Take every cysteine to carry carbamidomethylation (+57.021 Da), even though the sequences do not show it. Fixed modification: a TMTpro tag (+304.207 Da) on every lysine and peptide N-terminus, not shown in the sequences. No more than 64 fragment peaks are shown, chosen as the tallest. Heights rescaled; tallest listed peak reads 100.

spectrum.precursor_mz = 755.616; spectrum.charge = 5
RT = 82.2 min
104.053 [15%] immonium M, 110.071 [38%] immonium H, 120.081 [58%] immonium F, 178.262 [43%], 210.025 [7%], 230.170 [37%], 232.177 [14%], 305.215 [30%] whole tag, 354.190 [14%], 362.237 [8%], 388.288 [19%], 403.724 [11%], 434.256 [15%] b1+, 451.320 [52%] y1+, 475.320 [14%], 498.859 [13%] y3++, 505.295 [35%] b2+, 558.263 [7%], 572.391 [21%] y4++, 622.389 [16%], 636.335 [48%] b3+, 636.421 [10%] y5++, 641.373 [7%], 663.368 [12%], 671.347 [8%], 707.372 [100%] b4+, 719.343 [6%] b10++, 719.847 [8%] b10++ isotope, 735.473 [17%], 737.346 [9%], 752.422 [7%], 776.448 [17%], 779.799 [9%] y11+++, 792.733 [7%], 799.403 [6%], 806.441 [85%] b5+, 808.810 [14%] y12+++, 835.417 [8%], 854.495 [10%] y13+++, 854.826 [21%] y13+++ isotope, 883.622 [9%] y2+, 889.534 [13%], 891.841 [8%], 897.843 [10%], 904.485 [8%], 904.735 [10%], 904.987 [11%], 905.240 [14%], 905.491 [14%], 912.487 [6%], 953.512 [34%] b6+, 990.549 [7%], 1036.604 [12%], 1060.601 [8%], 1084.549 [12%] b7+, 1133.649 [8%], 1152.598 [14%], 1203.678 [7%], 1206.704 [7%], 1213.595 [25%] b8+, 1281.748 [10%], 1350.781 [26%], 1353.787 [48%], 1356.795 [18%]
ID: EAMAVFMEHSFKDENQQFLKK, 99%
Modified residues: only the fixed ones
Chemical formula: C146[13C]28H273N33[15N]8O46S2
Matched intensity: 55%
Observed mass: 3773.044 Da
Order not fixed by the main ion series: F11-Q16

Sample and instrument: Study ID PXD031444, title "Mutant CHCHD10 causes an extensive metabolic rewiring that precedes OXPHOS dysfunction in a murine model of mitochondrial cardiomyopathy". Source species: Mus musculus. Conditions of this sample: material: heart. Protease used: trypsin. MS instrument: Orbitrap Fusion Lumos | fragmentation: HCD.